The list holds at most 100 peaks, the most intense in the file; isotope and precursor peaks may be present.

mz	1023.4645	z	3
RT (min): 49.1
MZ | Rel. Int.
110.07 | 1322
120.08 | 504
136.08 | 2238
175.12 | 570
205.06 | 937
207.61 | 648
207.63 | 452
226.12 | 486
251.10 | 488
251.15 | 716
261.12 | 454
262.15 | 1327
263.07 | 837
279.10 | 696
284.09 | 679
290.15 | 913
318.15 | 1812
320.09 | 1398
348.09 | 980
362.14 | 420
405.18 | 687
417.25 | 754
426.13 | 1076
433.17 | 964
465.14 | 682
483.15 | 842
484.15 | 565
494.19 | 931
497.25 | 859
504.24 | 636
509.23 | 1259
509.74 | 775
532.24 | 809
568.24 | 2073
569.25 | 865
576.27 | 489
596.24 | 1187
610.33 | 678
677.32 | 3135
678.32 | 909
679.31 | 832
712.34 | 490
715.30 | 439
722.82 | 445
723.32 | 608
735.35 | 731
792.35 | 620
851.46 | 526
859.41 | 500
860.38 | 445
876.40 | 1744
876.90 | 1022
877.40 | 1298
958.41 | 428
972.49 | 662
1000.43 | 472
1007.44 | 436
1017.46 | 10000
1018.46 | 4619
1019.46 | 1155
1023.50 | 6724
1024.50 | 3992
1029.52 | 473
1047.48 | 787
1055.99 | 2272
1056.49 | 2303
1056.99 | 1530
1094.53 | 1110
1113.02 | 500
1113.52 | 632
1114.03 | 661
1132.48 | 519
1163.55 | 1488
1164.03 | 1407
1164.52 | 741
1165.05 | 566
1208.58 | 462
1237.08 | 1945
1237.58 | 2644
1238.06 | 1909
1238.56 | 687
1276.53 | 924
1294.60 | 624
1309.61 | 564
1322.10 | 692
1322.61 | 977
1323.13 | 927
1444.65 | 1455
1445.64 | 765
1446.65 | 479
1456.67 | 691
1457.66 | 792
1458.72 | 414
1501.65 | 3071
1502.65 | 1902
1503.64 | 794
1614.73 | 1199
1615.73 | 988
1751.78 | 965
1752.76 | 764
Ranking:
* YDM(ox)GLFTNPYVHLGPAGSDPQDTNAESR: secure, 99%
Calculated monoisotopic mass: 3067.3618 Da
Intensity explained: 69%
Bond coverage: 19 of 27
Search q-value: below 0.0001
Residues whose order the peaks leave open: Y1-D2, P9-V11, P15-A16, G17-S18, P20-Q21, N24-E26
Fragment assignments: 110.07 imm H, 120.08 imm F, 136.08 imm Y, 175.12 y1, 205.06 int. M(ox)G, 226.12 int. PQ, 251.10 a2, 251.15 int. HL, 261.12 int. PY, 262.15 y2, 263.07 int. DM(ox), 279.10 b2, 318.15 int. M(ox)GL, 320.09 int. DM(ox)G, 362.14 b3-CH4SO, 426.13 b3, 433.17 int. DM(ox)GL, 465.14 b4-H2O, 483.15 b4, 484.15 b4 M+1, 497.25 int. PYVH, 509.23 y9++, 509.74 y9++ M+1, 532.24 b5-CH4SO, 568.24 a5, 569.25 a5 M+1, 576.27 y5, 596.24 b5, 610.33 int. PYVHL, 677.32 y6, 678.32 y6 M+1, 679.31 b6-CH4SO, 722.82 y14++, 792.35 y7, 876.40 y17++, 876.90 y17++ M+1, 877.40 y17++ M+2, 958.41 b8, 1000.43 y9-NH3, 1017.46 y9, 1018.46 y9 M+1, 1019.46 y9 M+2, 1047.48 y20-NH3++, 1055.99 y20++, 1056.49 y20++ M+1, 1056.99 y20++ M+2, 1113.02 y21++, 1113.52 y21++ M+1, 1114.03 y21++ M+2, 1132.48 y10, 1163.55 y22++, 1237.08 y23++, 1237.58 y23++ M+1, 1276.53 y12, 1322.10 y25++, 1444.65 y14, 1501.65 y15, 1502.65 y15 M+1, 1503.64 y15 M+2, 1614.73 y16, 1615.73 y16 M+1, 1751.78 y17

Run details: Protease for the digest: trypsin. Peptides were fragmented with HCD and the spectra were recorded on Q Exactive.